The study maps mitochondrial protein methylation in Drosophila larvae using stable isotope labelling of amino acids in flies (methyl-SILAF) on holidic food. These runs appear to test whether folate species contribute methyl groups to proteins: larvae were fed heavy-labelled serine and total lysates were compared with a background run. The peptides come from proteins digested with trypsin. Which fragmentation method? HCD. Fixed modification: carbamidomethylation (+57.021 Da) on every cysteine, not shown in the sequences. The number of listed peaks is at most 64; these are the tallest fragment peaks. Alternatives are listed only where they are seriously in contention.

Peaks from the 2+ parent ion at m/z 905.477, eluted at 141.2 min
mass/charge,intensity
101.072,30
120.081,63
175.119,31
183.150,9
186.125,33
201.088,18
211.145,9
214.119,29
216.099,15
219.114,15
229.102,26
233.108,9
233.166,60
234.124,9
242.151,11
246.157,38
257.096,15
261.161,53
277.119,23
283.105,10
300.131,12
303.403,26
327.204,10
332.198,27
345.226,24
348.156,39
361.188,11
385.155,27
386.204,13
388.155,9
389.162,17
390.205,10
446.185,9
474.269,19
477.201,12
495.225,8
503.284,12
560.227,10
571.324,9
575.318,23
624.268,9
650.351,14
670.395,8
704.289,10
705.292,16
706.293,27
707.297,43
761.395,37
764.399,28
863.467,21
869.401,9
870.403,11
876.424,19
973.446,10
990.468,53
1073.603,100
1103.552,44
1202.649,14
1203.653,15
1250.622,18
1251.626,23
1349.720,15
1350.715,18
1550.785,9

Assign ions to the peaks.
- y9, 1073.603
- imm(F), 120.081
- a2, 233.166
- b2, 261.161
- int FAE, 348.156
- imm(Q), 101.072
- y6, 764.399
- b3, 332.198
- y7, 863.467
- y11 M+1, 1350.715
- y10 M+1, 1203.653
- y11, 1349.720
- y10, 1202.649
- y5, 650.351
- y3-H2O, 386.204
- int AEFE, 477.201
- y4, 503.284
- int VNF, 361.188
- int IVN, 327.204
- int PIVNF, 571.324
- int FAEF, 495.225
- int PIVNFV, 670.395

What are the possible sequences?
IFAEFEPIVNFVEQK
P(correct): 0.99
Could also be: -

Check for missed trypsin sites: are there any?
Count: 0.

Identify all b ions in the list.
b2 and b3.

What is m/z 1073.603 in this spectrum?
The ion at m/z 1073.603 is y9, corresponding to the last 9 residues (PIVNFVEQK), charge 1+.

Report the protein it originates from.
LD33138p (Mtx2, Q9VW58), residues 86 to 100.